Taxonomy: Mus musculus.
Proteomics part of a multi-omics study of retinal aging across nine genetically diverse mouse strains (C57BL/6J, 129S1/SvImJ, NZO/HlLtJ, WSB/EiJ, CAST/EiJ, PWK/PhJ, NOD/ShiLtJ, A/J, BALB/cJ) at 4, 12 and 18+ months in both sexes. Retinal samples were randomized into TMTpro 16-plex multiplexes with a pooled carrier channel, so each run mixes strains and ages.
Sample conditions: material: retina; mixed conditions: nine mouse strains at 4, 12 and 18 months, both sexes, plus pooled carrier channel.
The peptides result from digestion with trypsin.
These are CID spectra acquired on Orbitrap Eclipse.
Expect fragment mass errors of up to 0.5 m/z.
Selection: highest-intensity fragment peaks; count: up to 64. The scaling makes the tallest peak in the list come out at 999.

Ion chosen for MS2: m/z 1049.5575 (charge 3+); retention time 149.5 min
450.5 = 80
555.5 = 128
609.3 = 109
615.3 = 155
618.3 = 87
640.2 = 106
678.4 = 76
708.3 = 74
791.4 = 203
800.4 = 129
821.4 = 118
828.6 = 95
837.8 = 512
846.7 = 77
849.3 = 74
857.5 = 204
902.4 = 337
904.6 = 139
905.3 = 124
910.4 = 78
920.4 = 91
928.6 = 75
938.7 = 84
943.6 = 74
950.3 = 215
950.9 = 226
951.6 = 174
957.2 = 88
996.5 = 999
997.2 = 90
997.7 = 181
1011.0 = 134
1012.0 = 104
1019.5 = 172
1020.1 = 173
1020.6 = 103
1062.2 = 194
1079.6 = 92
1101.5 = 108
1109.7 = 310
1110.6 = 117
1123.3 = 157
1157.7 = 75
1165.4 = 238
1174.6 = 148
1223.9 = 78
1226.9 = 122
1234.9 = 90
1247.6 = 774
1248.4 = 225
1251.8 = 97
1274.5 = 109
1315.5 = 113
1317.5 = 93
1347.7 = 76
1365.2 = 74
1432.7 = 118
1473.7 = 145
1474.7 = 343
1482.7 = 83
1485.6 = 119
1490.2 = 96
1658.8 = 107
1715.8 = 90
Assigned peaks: 640.2 = y(6) | 800.4 = y(7) +C(+57.02) | 450.5 = y(8)^2 +V | 996.5 = y(9) +P | 1109.7 = y(10) +L | 555.5 = y(10)^2 | 1432.7 = y(13) +PLL | 837.8 = y(16)^2 +PSG | 950.9 = y(18)^2 +PE | 1123.3 = y(21)^2 +PTF | 902.4 = b(5) | 1247.6 = b(8) +PTF | 1473.7 = b(10) +PE | 1019.5 = b(16)^2 | 1174.6 = b(19)^2 +LPV | 828.6 = y(16)-H2O^2 | 1110.6 = y(10)+i | 1248.4 = b(8)+i
Possible peptides: {"(+304.21)-DFSFTPTFPEPSGPLLLPVC(+57.02)PLPTGR": 0.90}
Chemical formula: C141[13C]7H225N31[15N]2O40S
Mass error: +0.8 ppm
Matched intensity: 46%
Bond coverage: 9 of 25
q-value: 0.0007
Source protein: Histone-lysine N-methyltransferase SETD1B (Setd1b, Q8CFT2)
Location: 1448-1473
Protein's organism: Mus musculus
Precursor neutral mass: 3145.651 Da
Residues the ladder does not order: D1-T5, P6-F8, P9-E10, P11-G13, P14-L16, P21-R26